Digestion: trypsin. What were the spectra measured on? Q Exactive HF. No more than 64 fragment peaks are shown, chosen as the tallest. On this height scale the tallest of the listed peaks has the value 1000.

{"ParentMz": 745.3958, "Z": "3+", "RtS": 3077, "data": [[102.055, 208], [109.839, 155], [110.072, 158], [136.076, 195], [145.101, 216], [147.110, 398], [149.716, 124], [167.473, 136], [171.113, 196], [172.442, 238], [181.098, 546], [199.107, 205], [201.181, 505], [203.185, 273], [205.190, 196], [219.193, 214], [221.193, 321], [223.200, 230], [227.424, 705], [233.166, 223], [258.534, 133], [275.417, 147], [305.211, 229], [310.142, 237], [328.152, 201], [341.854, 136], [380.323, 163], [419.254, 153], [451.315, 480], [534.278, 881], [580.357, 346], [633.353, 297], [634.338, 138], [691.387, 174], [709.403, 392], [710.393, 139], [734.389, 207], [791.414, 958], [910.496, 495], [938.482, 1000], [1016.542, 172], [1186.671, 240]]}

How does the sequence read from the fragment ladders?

From precursor m/z 745.3958 and charge 3+, the neutral mass comes to 2233.166 Da.

y series, C-terminal end first, starting from the mass of water plus a proton (19.018):
y1 451.315: +432.297 = K(+304.21)
y2 580.357: +129.042 = E
y3 709.403: +129.046 = E
Step from the last y ion to MH+: 1524.77 = a gap, left open

The b ions, taken from the N-terminus, build up from a proton (1.007):
b1 419.254: +418.247 = N with the terminal +304.21
b2 534.278: +115.024 = D
b3 633.353: +99.075 = V
b4 734.389: +101.036 = T
b5 791.414: +57.025 = G
b6 938.482: +147.068 = F

Across the two ladders, b 938.482 to the complement of y 709.403: 587.30 = a gap, left open

So far the sequence reads [iTRAQ8plex]-NDVTGF[gap 587.30]EEK[iTRAQ8plex], with masses in place of the unread parts.

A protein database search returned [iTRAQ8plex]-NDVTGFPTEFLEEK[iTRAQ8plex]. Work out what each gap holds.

Gap 587.30 -> PTEFL (587.296)
Whole peptide: calculated 2233.173 Da, measured 2233.166.

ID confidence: almost certain, 99%
Assigned peaks: 451.315: y1, 580.357: y2, 709.403: y3, 419.254: b1, 534.278: b2, 633.353: b3, 734.389: b4, 791.414: b5, 938.482: b6, 691.387: y3-H2O, 102.055: Imm-E, 305.211: whole tag